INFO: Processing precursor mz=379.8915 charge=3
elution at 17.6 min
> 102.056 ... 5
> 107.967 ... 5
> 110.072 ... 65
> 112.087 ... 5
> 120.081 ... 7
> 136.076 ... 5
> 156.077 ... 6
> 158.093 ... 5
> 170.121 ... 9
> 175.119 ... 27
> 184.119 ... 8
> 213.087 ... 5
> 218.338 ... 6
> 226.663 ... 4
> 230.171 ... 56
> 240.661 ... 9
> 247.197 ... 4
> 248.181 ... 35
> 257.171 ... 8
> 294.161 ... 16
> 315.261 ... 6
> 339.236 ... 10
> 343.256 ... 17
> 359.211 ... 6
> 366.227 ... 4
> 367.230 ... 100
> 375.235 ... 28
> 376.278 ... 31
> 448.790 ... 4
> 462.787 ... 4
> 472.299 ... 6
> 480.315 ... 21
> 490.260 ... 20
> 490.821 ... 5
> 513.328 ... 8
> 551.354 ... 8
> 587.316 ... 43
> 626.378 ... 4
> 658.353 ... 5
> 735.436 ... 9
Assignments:
y1	175.119
y3	375.235
y4	490.260
y5	587.316
y5++	294.161
y6	658.353
b1	367.230
b1++	184.119
b2	480.315
b2++	240.661
b3	551.354
y1-NH3	158.093
a1	339.236
PD internal	213.087
imm H	110.072
imm R-NH3	112.087
cleaved tag	230.171
Candidates:
1. (tmt)-HIAPDSIR - 99%
Elemental formula: C47[13C]4H85N14[15N]O14
Mass error: +1.9 ppm
Intensity explained: 68%
Bonds covered: 6 of 7
Order not fixed by the main ion series: S6-I7

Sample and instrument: Origin (species): Rattus norvegicus. Sample details: material: adenohypophysis; multiplexed conditions: negative control and GnRH (gonadorelin) treated. Proteins were proteolysed with trypsin. The instrument in this experiment was Q Exactive HF; ions were fragmented by HCD.